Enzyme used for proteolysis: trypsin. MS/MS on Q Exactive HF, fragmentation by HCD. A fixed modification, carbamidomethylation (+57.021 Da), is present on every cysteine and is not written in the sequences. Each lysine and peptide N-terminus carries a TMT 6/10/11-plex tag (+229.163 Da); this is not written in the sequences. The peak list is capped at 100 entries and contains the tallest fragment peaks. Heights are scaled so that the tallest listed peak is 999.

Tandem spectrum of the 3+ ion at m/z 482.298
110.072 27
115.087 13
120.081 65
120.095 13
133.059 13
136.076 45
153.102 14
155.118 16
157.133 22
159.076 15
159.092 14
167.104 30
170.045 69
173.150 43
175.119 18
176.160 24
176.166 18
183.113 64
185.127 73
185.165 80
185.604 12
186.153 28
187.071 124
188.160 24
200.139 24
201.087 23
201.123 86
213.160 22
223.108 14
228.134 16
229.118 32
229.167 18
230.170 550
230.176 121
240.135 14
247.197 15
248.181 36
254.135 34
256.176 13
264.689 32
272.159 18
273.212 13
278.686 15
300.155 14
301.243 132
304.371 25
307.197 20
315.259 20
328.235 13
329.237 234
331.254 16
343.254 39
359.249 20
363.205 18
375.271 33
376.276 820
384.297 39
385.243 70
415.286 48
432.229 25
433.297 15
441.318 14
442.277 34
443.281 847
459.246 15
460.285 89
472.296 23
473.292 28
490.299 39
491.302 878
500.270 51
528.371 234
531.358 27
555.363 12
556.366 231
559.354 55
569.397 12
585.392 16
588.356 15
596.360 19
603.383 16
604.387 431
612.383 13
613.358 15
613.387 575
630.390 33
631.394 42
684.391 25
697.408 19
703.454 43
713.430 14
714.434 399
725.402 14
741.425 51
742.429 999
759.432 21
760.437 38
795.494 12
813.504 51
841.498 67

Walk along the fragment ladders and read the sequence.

At charge 3+, a precursor m/z of 482.298 gives a neutral mass of 1443.872 Da.

y series (read from the C-terminus; start 19.018, water plus a proton):
y1 376.276: +357.258 = K(+229.16)
y2 491.302: +115.026 = D
y3 604.387: +113.085 = L/I
y4 703.454: +99.067 = V
The whole peptide (MH+) lies 741.43 above the last y ion, matching residues not identified by this step

b ladder (N-terminus first), start = proton (1.007):
b1 329.237: +328.230 = V with the terminal +229.16
b2 443.281: +114.044 = N
b3 556.366: +113.085 = L/I
b4 613.387: +57.021 = G
b5 742.429: +129.042 = E
b6 841.498: +99.069 = V
Whole peptide (MH+, less water) minus the last b ion: 585.37 = residues not identified by this step

The matching peptide is VNIGEVLDK; 1443.870 Da is its calculated mass. The mass differences alone cannot distinguish L from I.

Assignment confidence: 99%
Assignments: 376.28: y1, 491.30: y2, 604.39: y3, 703.45: y4, 329.24: b1, 443.28: b2, 556.37: b3, 613.39: b4, 742.43: b5, 841.50: b6, 359.25: y1-NH3, 473.29: y2-H2O, 596.36: b4-NH3, 725.40: b5-NH3, 301.24: a1, 415.29: a2, 528.37: a3, 585.39: a4, 714.43: a5, 813.50: a6, 159.08: internal GE-CO, 185.17: internal VL-CO, 187.07: internal GE, 200.14: internal NI-CO, 201.12: internal EV-CO, 213.16: internal VL, 228.13: internal NI, 229.12: internal EV, 300.16: internal IGE, 230.17: whole tag